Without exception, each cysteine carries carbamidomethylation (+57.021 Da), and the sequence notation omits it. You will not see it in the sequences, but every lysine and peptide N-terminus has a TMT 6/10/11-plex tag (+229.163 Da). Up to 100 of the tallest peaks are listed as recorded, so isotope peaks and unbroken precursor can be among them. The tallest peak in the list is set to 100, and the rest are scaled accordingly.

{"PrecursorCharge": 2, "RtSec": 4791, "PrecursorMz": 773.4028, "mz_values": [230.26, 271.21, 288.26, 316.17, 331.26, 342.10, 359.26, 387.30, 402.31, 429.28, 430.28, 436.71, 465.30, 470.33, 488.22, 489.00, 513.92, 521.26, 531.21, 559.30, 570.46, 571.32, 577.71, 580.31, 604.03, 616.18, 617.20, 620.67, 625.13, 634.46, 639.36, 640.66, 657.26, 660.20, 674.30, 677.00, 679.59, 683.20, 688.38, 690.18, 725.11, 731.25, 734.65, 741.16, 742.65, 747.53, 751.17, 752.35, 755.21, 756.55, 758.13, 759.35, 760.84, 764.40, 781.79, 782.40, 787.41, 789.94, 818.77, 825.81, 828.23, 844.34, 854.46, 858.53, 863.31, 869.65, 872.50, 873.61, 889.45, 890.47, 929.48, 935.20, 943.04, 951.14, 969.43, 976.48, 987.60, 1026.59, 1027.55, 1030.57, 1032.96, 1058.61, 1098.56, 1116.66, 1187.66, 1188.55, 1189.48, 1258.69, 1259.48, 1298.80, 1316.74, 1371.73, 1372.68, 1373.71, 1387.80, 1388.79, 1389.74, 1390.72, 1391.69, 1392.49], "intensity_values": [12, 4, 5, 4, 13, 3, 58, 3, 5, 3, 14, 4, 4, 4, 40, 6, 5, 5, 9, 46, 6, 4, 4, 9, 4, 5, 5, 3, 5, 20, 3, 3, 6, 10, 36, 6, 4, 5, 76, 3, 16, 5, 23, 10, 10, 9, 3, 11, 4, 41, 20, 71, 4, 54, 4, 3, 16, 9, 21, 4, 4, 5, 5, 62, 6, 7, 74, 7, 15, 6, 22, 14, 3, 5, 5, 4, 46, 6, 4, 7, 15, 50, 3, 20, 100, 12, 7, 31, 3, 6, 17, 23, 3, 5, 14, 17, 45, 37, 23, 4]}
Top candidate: Q[Deamidated]AEEAIGEEALR (prob. 98%)
Modified residues: deamidation on Q1 | Calculated mass: 1544.7885 Da | Precursor mass error: +1.6 ppm | Backbone bonds with an ion: 10 of 11 | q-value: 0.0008 | Protein's organism: Paratrimastix pyriformis | Measured neutral mass: 1544.791 Da
Marked peaks: 271.21 = y2-17, 288.26 = y2, 331.26 = a1, 359.26 = y3 or b1, 402.31 = a2, 430.28 = b2, 470.33 = y4-18, 488.22 = y4, 531.21 = a3, 559.30 = b3, 674.30 = y6, 688.38 = b4, 759.35 = b5, 764.40 = precursor-18^2, 787.41 = y7, 854.46 = b6-18, 858.53 = y8, 872.50 = b6, 873.61 = b6 iso1, 929.48 = b7, 987.60 = y9, 1030.57 = a8, 1058.61 = b8, 1098.56 = y10-18, 1116.66 = y10, 1187.66 = y11, 1188.55 = y11 iso1, 1258.69 = b10, 1371.73 = b11, 1372.68 = b11 iso1

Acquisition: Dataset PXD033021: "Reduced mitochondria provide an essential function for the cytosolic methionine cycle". Sample from Paratrimastix pyriformis. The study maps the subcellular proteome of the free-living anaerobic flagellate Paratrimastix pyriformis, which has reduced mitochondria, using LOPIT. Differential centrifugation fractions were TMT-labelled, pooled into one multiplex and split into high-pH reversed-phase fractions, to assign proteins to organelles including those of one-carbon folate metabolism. The peptides result from digestion with trypsin. Fragmentation: CID; instrument: Orbitrap Fusion. Fragment m/z values are accurate only to about 0.5.